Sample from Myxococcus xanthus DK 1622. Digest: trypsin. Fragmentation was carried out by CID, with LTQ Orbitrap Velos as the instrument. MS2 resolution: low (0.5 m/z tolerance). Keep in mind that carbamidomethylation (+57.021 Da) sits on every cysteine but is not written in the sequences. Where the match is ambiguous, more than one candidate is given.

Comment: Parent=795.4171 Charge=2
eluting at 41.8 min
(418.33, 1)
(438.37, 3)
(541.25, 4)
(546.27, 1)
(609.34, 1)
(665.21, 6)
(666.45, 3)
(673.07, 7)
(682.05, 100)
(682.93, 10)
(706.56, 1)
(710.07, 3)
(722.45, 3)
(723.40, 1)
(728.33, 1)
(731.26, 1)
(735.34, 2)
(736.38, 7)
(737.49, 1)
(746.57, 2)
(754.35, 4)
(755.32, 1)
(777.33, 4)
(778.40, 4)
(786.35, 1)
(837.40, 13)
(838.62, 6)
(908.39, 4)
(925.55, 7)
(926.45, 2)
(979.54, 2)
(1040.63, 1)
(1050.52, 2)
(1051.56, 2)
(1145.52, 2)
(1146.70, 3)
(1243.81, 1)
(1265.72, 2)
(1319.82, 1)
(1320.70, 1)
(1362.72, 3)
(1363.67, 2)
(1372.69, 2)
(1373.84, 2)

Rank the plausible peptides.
{"VKPPQDHIEQAEAK": "99%"}

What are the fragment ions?
  925.55 y8
  1362.72 y12
  682.05 y12^2
  1372.69 b12
  722.45 b13^2
  908.39 y8-17
  673.07 y12-18^2
  926.45 y8 iso1
  1363.67 y12 iso1
  1373.84 b12 iso1

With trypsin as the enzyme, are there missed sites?
It has none.

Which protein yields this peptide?
fructose-bisphosphate aldolase (MXAN_3743, Q1D5Z8), residues 223 to 236.

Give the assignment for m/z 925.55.
The ion observed at m/z 925.55 is y8. It represents the last 8 residues (HIEQAEAK), charge 1+.

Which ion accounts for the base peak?
It is y12^2 at m/z 682.05: the last 12 residues (PPQDHIEQAEAK), charge 2+.